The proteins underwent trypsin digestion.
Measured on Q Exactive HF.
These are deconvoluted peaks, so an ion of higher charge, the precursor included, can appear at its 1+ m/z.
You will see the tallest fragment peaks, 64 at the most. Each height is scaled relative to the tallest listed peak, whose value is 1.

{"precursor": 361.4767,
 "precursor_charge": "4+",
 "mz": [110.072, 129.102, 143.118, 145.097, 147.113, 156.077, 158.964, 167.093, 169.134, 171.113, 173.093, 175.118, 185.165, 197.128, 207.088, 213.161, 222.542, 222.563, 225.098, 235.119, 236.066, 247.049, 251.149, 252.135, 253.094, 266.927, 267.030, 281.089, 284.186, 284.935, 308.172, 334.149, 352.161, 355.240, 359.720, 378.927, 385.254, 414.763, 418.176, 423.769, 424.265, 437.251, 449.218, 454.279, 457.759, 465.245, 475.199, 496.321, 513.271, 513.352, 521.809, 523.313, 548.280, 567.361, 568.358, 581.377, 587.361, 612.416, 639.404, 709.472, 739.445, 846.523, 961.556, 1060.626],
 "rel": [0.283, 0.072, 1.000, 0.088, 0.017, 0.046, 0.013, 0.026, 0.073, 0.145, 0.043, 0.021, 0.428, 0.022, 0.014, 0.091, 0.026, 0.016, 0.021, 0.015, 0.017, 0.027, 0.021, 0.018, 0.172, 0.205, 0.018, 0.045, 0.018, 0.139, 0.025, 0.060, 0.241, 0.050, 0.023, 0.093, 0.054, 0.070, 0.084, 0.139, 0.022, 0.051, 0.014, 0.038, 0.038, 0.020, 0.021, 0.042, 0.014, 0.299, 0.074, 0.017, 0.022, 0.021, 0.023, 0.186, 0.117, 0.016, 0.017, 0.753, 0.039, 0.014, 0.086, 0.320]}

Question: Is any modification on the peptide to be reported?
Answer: Nope.

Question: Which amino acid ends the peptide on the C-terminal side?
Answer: K = lysine.

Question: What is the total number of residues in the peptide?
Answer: Its length is 13 residues.

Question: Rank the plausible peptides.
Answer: GIVIVDHPVPLRK
Match confidence: 99%
Next best: none close

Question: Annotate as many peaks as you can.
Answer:
147.113 y1
513.352 y4
612.416 y5
709.472 y6
355.240 y6++
846.523 y7
423.769 y7++
961.556 y8
1060.626 y9
587.361 y10++
171.113 b2
129.102 y1-H2O
496.321 y4-NH3
521.809 y9-H2O++
143.118 a2
169.134 internal PV-CO
185.165 internal IV-CO
197.128 internal PV
213.161 internal IV
225.098 internal DH-CO
235.119 internal HP
253.094 internal DH
352.161 internal VDH
449.218 internal VDHP
465.245 internal IVDH
110.072 imm H

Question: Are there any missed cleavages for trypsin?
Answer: Cleavage did not occur after R12; the total is 1.

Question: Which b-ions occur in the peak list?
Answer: b2.

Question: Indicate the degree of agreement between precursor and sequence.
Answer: The theoretical m/z is 361.4765, which gives an error of +0.5 ppm.